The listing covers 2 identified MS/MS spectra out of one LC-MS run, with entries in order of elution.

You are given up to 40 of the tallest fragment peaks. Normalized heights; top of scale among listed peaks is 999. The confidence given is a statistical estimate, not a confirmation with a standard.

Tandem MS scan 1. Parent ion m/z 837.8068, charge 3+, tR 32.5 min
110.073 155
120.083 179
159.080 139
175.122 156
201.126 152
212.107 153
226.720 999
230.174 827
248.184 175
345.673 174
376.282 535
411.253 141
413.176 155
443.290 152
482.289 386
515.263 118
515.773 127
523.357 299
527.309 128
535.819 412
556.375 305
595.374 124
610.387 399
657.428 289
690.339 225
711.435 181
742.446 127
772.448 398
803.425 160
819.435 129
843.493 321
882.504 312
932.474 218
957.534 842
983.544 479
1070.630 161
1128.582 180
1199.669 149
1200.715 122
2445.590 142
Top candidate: (tmt)-VNLTN(deam)ANLEGATVTGNTSFK(tmt) at M+1
Conf.: high
Mods: a TMT 6/10/11-plex tag on the N-terminus, deamidation on N5 and a TMT 6/10/11-plex tag on K20 | Bond coverage: 14 of 19
What each peak is: 957.534 -> b7, 230.174 -> cleaved tag, 376.282 -> y1, 983.544 -> y7, 610.387 -> y3, 772.448 -> b5, 843.493 -> b6, 882.504 -> y6, 556.375 -> b3, 523.357 -> y2, 657.428 -> b4, 711.435 -> y4, 120.083 -> imm F, 1070.630 -> b8, 443.290 -> b2, 201.126 -> int TV, 1199.669 -> b9, 159.080 -> int TG

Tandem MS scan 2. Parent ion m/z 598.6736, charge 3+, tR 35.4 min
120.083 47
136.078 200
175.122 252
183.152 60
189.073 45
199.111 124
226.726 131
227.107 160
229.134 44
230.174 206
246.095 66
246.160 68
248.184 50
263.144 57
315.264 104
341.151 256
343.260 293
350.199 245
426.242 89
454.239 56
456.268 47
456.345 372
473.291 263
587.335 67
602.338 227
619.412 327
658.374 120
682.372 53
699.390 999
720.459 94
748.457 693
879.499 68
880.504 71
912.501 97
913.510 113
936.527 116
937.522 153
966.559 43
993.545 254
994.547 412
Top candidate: (tmt)-ILYEMGGVPENIAR at M+3
Conf.: very high
Mods: a TMT 6/10/11-plex tag on the N-terminus | Bond coverage: 12 of 13
What each peak is: 699.390 -> y6, 748.457 -> b4, 994.547 -> b7 iso1, 456.345 -> b2, 619.412 -> b3, 343.260 -> b1, 473.291 -> y4, 341.151 -> int PEN, 993.545 -> b7, 175.122 -> y1, 350.199 -> y6++, 602.338 -> y5, 230.174 -> cleaved tag, 136.078 -> imm Y, 227.107 -> int PE, 937.522 -> b6 iso1, 199.111 -> int PE-CO, 936.527 -> b6, 913.510 -> y9 iso1, 315.264 -> a1, 912.501 -> y9, 720.459 -> a4, 880.504 -> b5 iso1, 879.499 -> b5, 246.160 -> y2, 246.095 -> int MGG, 454.239 -> int PENI, 456.268 -> y4-NH3, 189.073 -> int MG, 229.134 -> y2-NH3

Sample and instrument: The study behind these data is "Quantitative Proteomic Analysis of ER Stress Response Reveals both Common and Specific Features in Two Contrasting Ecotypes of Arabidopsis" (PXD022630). Organism of origin: Arabidopsis thaliana. Whole 9-day-old seedlings treated 12 h with 5 µg/mL tunicamycin or untreated; urea lysis, TCA precipitation, trypsin digestion, TMT labelling, high-pH reverse-phase fractionation, nanoLC-MS/MS on Q Exactive Plus. Digestion enzyme: trypsin. Fragmentation type: HCD.